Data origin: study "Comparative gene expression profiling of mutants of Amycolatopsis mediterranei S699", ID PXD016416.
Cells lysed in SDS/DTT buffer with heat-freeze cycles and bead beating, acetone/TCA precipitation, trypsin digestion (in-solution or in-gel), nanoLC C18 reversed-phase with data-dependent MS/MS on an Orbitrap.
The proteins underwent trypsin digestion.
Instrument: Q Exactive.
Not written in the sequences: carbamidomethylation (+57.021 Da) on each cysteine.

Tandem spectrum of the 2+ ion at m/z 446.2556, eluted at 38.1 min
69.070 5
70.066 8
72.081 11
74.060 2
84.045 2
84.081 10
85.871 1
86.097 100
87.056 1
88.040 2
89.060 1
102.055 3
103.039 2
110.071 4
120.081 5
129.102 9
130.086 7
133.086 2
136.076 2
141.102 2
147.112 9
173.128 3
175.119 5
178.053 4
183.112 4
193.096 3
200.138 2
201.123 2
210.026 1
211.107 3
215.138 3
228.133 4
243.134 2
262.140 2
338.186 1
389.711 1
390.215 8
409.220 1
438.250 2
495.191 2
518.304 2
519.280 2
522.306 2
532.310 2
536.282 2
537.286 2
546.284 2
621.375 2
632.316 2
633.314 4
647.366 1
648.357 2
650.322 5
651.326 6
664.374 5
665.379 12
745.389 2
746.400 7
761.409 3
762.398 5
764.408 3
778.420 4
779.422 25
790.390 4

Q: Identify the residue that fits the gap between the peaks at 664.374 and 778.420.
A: That is a gap of 114.046, so it matches asparagine (N) (residue mass 114.043).

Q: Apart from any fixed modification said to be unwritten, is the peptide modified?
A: No, none to report.

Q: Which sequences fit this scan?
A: INFRVDK (confidence 0.95)

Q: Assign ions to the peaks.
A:
m/z 72.081: immonium V
m/z 84.081: immonium K-NH3
m/z 86.097: immonium L/I
m/z 87.056: immonium N
m/z 88.040: immonium D
m/z 120.081: immonium F
m/z 129.102: y1-H2O
m/z 130.086: y1-NH3
m/z 147.112: y1
m/z 200.138: a2
m/z 211.107: b2-NH3
m/z 228.133: b2
m/z 262.140: y2
m/z 389.711: y6++
m/z 664.374: y5
m/z 745.389: b6
m/z 778.420: y6

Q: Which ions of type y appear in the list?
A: y1, y2, y5 and y6.